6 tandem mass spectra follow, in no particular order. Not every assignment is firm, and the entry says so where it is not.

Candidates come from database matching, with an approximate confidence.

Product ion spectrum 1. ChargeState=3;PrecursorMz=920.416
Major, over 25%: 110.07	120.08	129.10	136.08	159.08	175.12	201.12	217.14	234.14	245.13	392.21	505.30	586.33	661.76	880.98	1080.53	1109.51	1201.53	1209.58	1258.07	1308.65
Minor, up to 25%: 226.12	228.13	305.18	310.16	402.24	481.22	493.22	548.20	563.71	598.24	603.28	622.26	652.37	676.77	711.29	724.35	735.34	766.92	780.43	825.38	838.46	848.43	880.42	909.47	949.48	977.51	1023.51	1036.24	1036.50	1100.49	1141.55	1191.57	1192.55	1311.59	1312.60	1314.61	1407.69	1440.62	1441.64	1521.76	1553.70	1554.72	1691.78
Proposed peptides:
- MLLSDFSHHHIEMAC[Carbamidomethyl]TLLETC[Carbamidomethyl]GR as its M+1 isotope - firm
Cleavages seen: 11 of 22
Neutral mass: 2758.226 Da (M+1 peak)
Annotation:
y_1	175.12
y_4	493.22
y_5	622.26
y_6	735.34
y_7	848.43
y_8	949.48
y_9	1109.51
y_11	1311.59
y_12	1440.62
y_13	1553.70
b_2	245.13
b_10²⁺	603.28
b_12²⁺	724.35
b_14²⁺	825.38
a_2	217.14
immonium H	110.07
immonium F	120.08
y_11 13C	1312.60
y_12 13C	1441.64

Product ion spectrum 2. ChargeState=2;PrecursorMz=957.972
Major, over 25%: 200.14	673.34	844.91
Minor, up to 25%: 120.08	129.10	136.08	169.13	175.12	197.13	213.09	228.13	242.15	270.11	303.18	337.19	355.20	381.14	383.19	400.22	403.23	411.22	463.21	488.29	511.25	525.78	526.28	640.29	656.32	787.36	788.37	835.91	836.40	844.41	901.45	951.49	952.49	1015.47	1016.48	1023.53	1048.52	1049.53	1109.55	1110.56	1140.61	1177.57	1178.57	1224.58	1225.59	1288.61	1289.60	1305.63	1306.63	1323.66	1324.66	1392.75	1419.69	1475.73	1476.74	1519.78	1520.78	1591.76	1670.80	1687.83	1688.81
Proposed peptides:
- NIPN[Deamidated]GLQEFLDPLC[Carbamidomethyl]QR - tentative
- NIPNGLQ[Deamidated]EFLDPLC[Carbamidomethyl]QR - tentative
Neutral mass: 1913.929 Da
Annotation, assuming the first:
y_1	175.12
y_2	303.18
y_3	463.21
y_5	673.34
y_6	788.37
y_7	901.45
y_8	1048.52
y_9	1177.57
y_10	1305.63
y_12	1475.73
y_14²⁺	844.41
b_2	228.13
y_5-NH3	656.32
b_10-H2O	1109.55
b_11-H2O	1224.58
a_2	200.14
PN[Deamidated]G internal	270.11
IPN[Deamidated]G internal	383.19
PN[Deamidated]GLQ internal	511.25
PN[Deamidated]GLQE internal	640.29
immonium F	120.08
b_10-H2O 13C	1110.56
b_11-H2O 13C	1225.59

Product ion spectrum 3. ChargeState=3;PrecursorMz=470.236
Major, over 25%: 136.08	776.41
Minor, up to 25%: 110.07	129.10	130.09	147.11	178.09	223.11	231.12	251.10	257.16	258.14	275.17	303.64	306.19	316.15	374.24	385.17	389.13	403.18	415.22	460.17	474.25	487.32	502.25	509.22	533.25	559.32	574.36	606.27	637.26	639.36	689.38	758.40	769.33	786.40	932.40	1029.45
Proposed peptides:
- LKHPYYPC[Carbamidomethyl]MAK as its M+1 isotope - good
Cleavages seen: 6 of 10
Neutral mass: 1407.686 Da (M+1 peak)
Annotation:
y_1	147.11
y_4	509.22
y_5	606.27
y_5²⁺	303.64
y_6	769.33
y_6²⁺	385.17
y_7	932.40
y_8	1029.45
b_5	639.36
y_1-H2O	129.10
y_1-NH3	130.09
PC[Carbamidomethyl]M internal	389.13
PC[Carbamidomethyl]MA internal	460.17
immonium H	110.07
immonium Y	136.08

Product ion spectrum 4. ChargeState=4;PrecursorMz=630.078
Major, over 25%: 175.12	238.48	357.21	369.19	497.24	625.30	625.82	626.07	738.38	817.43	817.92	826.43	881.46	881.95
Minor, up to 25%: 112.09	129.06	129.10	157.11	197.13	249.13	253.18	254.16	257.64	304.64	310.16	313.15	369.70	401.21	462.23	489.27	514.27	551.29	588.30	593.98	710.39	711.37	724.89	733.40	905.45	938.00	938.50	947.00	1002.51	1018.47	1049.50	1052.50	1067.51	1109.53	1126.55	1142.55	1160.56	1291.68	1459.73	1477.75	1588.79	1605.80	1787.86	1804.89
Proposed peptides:
- RPDQQLQGEGK[Biotin]IIDRRPER - good
Cleavages seen: 11 of 18
Neutral mass: 2516.283 Da
Annotation:
y_1	175.12
y_3	401.21
y_5²⁺	357.21
y_5³⁺	238.48
y_10²⁺	733.40
y_10³⁺	489.27
y_12²⁺	826.43
y_12³⁺	551.29
y_13³⁺	593.98
y_14²⁺	947.00
b_2	254.16
b_3	369.19
b_4	497.24
b_4²⁺	249.13
b_5	625.30
b_5²⁺	313.15
b_6	738.38
b_6²⁺	369.70
b_9	1052.50
b_10	1109.53
b_14	1804.89
y_1-H2O	157.11
y_10-NH3²⁺	724.89
y_12-H2O²⁺	817.43
y_12-NH3²⁺	817.92
y_13-H2O²⁺	881.46
y_13-NH3²⁺	881.95
y_14-H2O²⁺	938.00
y_14-NH3²⁺	938.50
y_15-NH3²⁺	1002.51
b_5-NH3²⁺	304.64
b_8-H2O	905.45
b_14-NH3	1787.86
a_6	710.39
precursor-NH3⁴⁺	625.82
immonium R-NH3	112.09
precursor-NH3⁴⁺ 13C	626.07

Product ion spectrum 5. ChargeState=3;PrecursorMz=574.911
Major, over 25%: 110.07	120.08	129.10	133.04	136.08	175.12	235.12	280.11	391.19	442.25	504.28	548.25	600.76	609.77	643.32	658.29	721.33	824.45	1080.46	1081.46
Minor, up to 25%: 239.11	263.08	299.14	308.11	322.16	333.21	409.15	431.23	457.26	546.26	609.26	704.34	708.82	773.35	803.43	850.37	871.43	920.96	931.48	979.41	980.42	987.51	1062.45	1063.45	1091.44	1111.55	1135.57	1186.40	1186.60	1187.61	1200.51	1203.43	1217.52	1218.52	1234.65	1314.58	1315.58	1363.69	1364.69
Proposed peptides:
- C[Carbamidomethyl]FTPHTEEGC[Carbamidomethyl]LSER - firm
Cleavages seen: 10 of 13
Neutral mass: 1721.711 Da
Annotation:
y_1	175.12
y_3	391.19
y_4	504.28
y_6	721.33
y_7	850.37
y_8	979.41
y_9	1080.46
y_10	1217.52
y_10²⁺	609.26
y_11	1314.58
b_2	308.11
b_3	409.15
y_9-H2O	1062.45
a_1	133.04
a_2	280.11
PH internal	235.12
HT internal	239.11
immonium H	110.07
immonium F	120.08
y_8 13C	980.42

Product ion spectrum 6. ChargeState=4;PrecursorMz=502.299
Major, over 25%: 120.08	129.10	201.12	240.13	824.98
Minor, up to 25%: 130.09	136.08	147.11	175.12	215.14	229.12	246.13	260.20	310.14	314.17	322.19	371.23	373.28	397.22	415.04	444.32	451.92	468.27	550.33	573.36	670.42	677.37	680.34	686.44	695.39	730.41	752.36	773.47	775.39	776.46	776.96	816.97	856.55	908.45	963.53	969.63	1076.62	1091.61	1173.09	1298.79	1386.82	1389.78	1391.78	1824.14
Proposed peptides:
- VEKPPDNQKLGLLEALLK as its M+1 isotope - firm
Cleavages seen: 13 of 17
Neutral mass: 2005.167 Da (M+1 peak)
Annotation:
y_1	147.11
y_2	260.20
y_3	373.28
y_4	444.32
y_5	573.36
y_6	686.44
y_8	856.55
y_9	969.63
y_12²⁺	670.42
y_14²⁺	776.46
y_15²⁺	824.98
y_15³⁺	550.33
b_2	229.12
b_8	908.45
y_1-H2O	129.10
y_1-NH3	130.09
a_2	201.12
PPD internal	310.14
LEA internal	314.17
PPDNQK internal	680.34
y_14²⁺ 13C	776.96

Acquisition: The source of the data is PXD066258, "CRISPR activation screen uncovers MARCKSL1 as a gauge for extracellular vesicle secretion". The sample was prepared from Homo sapiens. Digestion: trypsin. Which fragmentation method? HCD.